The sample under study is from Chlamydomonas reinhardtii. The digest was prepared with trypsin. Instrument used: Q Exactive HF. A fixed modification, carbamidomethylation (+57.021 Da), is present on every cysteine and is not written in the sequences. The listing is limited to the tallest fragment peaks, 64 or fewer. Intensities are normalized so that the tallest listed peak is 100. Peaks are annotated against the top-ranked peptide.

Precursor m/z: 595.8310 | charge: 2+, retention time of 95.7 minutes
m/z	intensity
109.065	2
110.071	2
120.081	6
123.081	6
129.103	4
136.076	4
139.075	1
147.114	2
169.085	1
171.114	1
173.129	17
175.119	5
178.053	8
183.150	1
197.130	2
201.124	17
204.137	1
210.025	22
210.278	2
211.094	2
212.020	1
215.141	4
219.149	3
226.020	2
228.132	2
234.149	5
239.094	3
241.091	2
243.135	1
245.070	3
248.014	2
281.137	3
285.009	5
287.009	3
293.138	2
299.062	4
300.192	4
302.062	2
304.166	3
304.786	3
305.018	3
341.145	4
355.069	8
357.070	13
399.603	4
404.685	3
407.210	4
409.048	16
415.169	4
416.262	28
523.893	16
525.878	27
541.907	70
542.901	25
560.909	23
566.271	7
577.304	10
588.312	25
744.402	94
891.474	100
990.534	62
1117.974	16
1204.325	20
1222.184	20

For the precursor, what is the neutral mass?
Neutral mass = 2 × (m/z − 1.00728) = 1189.647 Da.

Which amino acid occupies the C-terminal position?
R, that is, arginine.

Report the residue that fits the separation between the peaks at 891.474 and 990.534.
The spacing comes out at 99.060. That corresponds to valine (V), residue mass 99.068.

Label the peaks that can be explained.
175.119 [y1 +R], 416.262 [y4 +AGL], 588.312 [y6 +GD], 744.402 [y8 +GV], 891.474 [y9 +F], 990.534 [y10 +V], 201.124 [b2 +SI], 300.192 [b3 +V], 173.129 [a2], 171.114 [GL internal], 304.166 [VFG internal], 120.081 [F immonium]

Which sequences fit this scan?
SIVFGVGDAGLR - high, 99%

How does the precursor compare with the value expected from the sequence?
Expected m/z 595.8300; deviation +1.6 ppm.

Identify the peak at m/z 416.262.
m/z 416.262, ion y4, the last 4 residues (AGLR), charge 1+.

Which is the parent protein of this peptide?
Uncharacterized protein (CHLRE_03g170350v5, A0A2K3DX15), residues 89 to 100.

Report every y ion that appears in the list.
y1, y4, y6, y8, y9 and y10.